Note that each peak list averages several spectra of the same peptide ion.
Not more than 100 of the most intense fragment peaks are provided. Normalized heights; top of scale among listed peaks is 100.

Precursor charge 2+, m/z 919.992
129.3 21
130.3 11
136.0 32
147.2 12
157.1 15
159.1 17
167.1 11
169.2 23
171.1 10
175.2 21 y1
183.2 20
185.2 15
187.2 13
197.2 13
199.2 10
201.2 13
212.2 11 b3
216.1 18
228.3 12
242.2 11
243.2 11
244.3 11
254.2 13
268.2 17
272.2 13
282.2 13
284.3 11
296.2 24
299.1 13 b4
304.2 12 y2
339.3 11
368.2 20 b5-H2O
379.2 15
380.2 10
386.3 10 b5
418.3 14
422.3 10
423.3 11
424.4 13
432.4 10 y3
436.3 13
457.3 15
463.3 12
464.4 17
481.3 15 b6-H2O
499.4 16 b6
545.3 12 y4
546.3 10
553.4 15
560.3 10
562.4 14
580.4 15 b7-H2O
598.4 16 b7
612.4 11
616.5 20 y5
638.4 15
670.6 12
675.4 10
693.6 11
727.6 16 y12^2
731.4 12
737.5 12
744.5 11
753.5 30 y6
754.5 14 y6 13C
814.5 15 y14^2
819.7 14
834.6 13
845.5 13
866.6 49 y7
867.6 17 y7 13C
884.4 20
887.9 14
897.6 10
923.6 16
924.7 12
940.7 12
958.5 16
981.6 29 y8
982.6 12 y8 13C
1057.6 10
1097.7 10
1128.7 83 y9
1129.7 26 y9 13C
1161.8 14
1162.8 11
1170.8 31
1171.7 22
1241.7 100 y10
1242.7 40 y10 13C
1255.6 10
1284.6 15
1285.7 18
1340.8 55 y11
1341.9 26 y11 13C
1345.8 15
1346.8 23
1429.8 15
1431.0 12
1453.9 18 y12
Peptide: GGPSSLVIFDIHALQER [very strong]
PTMs: none
Molecular formula: C82H131N23O25
Explained intensity: 41%
Backbone bonds with an ion: 14 of 16
Stretches of unproven order: G1-P3

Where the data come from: This one is from Zea mays. Fragmentation used: HCD. MS2 resolution: low (0.5 m/z tolerance).